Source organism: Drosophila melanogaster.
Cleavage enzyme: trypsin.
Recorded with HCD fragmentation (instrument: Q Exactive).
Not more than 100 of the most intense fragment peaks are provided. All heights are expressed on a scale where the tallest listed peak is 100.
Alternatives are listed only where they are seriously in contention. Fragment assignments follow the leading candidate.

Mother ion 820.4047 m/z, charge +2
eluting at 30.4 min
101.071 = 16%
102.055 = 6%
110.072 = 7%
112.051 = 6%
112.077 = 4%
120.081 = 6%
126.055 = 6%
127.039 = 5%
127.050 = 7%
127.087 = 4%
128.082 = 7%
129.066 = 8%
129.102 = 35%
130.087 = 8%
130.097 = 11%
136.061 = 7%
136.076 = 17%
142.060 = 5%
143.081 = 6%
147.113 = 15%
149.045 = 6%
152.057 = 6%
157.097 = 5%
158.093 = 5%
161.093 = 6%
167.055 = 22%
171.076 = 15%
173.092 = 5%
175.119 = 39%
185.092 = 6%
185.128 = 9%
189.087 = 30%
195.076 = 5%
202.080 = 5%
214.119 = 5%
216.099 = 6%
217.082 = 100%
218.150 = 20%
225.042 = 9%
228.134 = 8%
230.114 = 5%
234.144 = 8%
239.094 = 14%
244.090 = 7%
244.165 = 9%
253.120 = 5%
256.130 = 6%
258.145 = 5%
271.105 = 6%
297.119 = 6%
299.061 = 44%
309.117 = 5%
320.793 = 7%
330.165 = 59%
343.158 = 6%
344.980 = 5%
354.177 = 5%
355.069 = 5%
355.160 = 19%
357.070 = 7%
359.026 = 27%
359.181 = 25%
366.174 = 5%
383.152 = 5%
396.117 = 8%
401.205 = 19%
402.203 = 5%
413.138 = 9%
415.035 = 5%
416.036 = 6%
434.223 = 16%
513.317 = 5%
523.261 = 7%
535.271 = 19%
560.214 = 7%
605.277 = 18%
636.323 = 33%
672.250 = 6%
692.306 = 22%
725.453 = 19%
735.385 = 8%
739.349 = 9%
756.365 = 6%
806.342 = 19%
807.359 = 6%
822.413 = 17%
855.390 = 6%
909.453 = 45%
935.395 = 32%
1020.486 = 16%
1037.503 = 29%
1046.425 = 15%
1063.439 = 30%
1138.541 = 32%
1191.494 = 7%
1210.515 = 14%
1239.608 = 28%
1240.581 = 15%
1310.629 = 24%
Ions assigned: 217.082 b2, 330.165 b3, 909.453 y9, 129.102 y1-H2O, 636.323 y6, 1138.541 y11, 189.087 a2, 1037.503 y10, 1239.608 y12, 1310.629 y13, 218.150 y2, 401.205 b4, 535.271 y5, 822.413 y8, 101.071 Q immonium, 1020.486 y10-NH3, 434.223 y4, 147.113 y1, 735.385 y7, 130.087 y1-NH3, 102.055 E immonium
Candidates: {"SEIATTQSSVTTSEAK": "99%"}
Molecular formula: C66H114N18O30
Mass error: +0.0 ppm
Matched intensity: 42%
Backbone bonds with an ion: 13 of 15
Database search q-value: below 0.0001
Precursor neutral mass: 1638.795 Da
Residues whose order the peaks leave open: S1-E2, S13-E14